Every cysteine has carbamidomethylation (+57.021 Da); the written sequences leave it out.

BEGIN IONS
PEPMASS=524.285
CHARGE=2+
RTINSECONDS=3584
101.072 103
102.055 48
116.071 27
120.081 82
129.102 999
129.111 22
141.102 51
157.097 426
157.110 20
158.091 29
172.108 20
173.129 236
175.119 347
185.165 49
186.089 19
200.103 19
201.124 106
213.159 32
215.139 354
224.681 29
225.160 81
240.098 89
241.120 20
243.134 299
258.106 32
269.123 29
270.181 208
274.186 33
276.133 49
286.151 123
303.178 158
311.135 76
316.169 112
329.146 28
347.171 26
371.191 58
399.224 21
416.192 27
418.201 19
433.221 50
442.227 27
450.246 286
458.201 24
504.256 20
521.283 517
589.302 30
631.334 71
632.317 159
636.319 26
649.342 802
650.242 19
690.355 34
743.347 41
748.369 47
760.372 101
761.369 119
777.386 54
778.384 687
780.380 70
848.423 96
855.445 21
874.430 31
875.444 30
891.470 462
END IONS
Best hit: GVLEQAFQR
Confidence: 99%
Alternatives: none
Modified residues: none
Elemental formula: C46H74N14O14
Monoisotopic mass: 1046.5509 Da
Bonds covered: 7 of 8
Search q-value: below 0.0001
Matched peaks: 175.119 y1 +R | 303.178 y2 +Q | 450.246 y3 +F | 521.283 y4 +A | 649.342 y5 +Q | 778.384 y6 +E | 891.470 y7 +L | 157.097 b2 +GV | 270.181 b3 +L | 399.224 b4 +E | 157.110 y1-H2O | 158.091 y1-NH3 | 286.151 y2-NH3 | 433.221 y3-NH3 | 504.256 y4-NH3 | 632.317 y5-NH3 | 760.372 y6-H2O | 129.102 a2 | 172.108 int(QA-CO) | 185.165 int(VL-CO) | 200.103 int(QA) | 213.159 int(VL) | 215.139 int(LE-CO) | 243.134 int(LE) | 276.133 int(FQ) | 311.135 int(EQA-H2O) | 329.146 int(EQA) | 347.171 int(QAF) | 371.191 int(LEQ) | 442.227 int(LEQA) | 101.072 imm(Q) | 102.055 imm(E) | 120.081 imm(F)

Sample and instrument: In terms of species, the sample is from Chlamydomonas reinhardtii. Experimental condition: strain: 21gr (CC-1690, mt+); genotype: wild type; material: cilia. The sample was digested using trypsin. Fragmentation by HCD; spectra measured on Q Exactive HF.